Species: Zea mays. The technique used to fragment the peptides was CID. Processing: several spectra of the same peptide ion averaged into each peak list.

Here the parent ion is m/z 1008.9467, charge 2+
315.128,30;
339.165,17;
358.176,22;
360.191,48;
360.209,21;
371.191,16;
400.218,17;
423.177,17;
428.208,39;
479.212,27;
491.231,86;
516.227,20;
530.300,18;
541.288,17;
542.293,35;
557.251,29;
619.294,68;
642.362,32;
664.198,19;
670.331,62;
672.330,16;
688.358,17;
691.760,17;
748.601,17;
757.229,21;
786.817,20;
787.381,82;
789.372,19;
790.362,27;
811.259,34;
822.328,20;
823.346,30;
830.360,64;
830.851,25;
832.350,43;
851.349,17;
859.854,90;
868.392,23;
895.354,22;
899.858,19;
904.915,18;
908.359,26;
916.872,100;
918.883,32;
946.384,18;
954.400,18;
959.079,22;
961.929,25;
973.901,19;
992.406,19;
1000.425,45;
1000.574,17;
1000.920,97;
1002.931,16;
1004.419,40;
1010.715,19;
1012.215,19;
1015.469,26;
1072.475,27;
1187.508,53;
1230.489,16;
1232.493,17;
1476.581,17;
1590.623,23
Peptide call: AIN(+0.98)GALEC(+57.02)N(+0.98)GNNPAQMNAR
Match probability: 98%
Modified residues: deamidation on N3, carbamidomethylation on C8 and deamidation on N9 | Calculated mass: 2015.8789 Da | From protein: Endochitinase A (CHIA, P29022) | Protein positions: 241-259 | Stretches of unproven order: A1-I2, N3-G4, P13-A14, N17-R19
Labelled peaks:
315.128,30 ?;
339.165,17 b4-H2O;
358.176,22 ?;
360.191,48 y3;
360.209,21 ?;
371.191,16 GALE internal;
400.218,17 a5;
423.177,17 ?;
428.208,39 b5;
479.212,27 ?;
491.231,86 y4;
516.227,20 ?;
530.300,18 ?;
541.288,17 b6;
542.293,35 ?;
557.251,29 ?;
619.294,68 y5;
642.362,32 ?;
664.198,19 ?;
670.331,62 b7;
672.330,16 ?;
688.358,17 ?;
691.760,17 ?;
748.601,17 ?;
757.229,21 ?;
786.817,20 y14-NH3++;
787.381,82 y7;
789.372,19 ?;
790.362,27 ?;
811.259,34 ?;
822.328,20 y15-NH3++;
823.346,30 ?;
830.360,64 b8;
830.851,25 y15++;
832.350,43 ?;
851.349,17 ?;
859.854,90 ?;
868.392,23 ?;
895.354,22 ?;
899.858,19 ?;
904.915,18 ?;
908.359,26 y17-NH3++;
916.872,100 y17++;
918.883,32 ?;
946.384,18 ?;
954.400,18 ?;
959.079,22 ?;
961.929,25 ?;
973.901,19 ?;
992.406,19 ?;
1000.425,45 p-NH3++;
1000.574,17 ?;
1000.920,97 p-NH3++ 13C;
1002.931,16 ?;
1004.419,40 ?;
1010.715,19 ?;
1012.215,19 ?;
1015.469,26 y9;
1072.475,27 y10;
1187.508,53 y11;
1230.489,16 b12;
1232.493,17 ?;
1476.581,17 y13;
1590.623,23 ?